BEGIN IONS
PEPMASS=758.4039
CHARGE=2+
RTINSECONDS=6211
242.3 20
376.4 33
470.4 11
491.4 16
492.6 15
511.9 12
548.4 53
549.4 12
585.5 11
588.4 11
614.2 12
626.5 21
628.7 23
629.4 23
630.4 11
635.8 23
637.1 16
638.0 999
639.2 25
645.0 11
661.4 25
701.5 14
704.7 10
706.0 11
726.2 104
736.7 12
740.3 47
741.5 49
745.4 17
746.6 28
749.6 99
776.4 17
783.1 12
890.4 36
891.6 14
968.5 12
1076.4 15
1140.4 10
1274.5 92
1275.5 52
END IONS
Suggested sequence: LQPTWNDLGDK[+229.1629] (confidence 0.99)
Modified residues: a TMT 6/10/11-plex tag on K11; Elemental formula: C65[13C]4H107N16[15N]O21; Error: +0.0 ppm; Share of listed intensity explained: 74%; Bond coverage: 6 of 10; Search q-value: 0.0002; Observed mass: 1514.793 Da; Residues whose order the peaks leave open: L1-Q2, P3-W5, G9-D10
What each peak is: {"376.4": "y1 +K[+229.1629]", "548.4": "y3 +GD", "661.4": "y4 +L", "890.4": "y6 +ND", "1274.5": "y9 +PTW", "638.0": "y9(2+)", "626.5": "b5", "740.3": "b6 +N", "628.7": "y9-H2O(2+)", "749.6": "p-H2O(2+)", "549.4": "y3 iso1", "891.6": "y6 iso1", "1275.5": "y9 iso1"}

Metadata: Organism: Mus musculus. Experimental condition: strain: C2C12; material: myoblast cells; treatment: APEX-galectin-1 proximity labeling; extract: streptavidin enrichment of biotinylated proteins. Digest: trypsin. Spectra were recorded on Orbitrap Fusion using CID fragmentation. Fragment tolerance: 0.5 m/z.